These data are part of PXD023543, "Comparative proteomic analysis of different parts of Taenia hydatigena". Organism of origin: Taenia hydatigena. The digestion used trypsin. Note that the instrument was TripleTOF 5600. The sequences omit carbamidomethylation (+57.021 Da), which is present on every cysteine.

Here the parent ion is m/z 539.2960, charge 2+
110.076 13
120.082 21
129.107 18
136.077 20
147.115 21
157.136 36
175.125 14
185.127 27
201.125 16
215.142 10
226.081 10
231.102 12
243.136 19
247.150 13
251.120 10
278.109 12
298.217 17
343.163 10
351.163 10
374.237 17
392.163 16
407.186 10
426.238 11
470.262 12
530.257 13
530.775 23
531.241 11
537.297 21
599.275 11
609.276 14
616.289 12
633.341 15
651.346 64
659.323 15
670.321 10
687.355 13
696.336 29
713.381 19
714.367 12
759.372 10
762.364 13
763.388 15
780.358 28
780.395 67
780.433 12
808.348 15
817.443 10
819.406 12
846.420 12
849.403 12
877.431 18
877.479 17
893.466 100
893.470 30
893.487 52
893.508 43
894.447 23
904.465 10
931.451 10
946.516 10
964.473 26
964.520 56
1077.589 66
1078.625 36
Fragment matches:
immonium Y	136.077
y1	147.115
a2	157.136
b2	185.127
b3	298.217
y3	374.237
y4	537.297
y5	651.346
y6-H2O	762.364
y6	780.395
y7	893.470
y8-H2O	946.516
y8	964.520
precursor	1077.589
Suggested sequence: LALENYNLK (90%)
PTMs: none
Precursor mass error: -8.5 ppm
Explained intensity: 34%
Bonds covered: 7 of 8
Precursor neutral mass: 1076.577 Da
Stretches of unproven order: N7-L8